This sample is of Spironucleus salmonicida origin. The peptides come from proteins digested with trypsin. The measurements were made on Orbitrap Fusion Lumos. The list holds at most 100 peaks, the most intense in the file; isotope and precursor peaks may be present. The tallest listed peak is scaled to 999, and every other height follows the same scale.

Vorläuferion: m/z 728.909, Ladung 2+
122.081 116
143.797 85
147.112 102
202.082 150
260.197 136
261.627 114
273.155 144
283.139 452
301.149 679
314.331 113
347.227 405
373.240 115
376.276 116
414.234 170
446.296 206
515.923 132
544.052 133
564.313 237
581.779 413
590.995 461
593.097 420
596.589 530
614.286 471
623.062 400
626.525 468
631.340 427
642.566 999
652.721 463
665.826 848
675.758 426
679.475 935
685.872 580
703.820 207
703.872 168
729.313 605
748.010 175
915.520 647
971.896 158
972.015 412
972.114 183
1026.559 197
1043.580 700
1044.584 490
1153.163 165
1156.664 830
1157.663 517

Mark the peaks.
147.112 y(1)+, 202.082 b(2)+, 260.197 y(2)+, 273.155 a(3)+, 283.139 b(3)-H2O+, 301.149 b(3)+, 347.227 y(3)+, 414.234 b(4)+, 446.296 y(4)+, 915.520 y(8)+, 1026.559 y(9)-NH3+, 1043.580 y(9)+, 1044.584 y(9)+ isotope, 1156.664 y(10)+, 1157.663 y(10)+ isotope

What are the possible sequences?
NSVIQNQQVVSIK
Conf.: 0.99

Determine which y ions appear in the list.
y1, y2, y3, y4, y8, y9 and y10.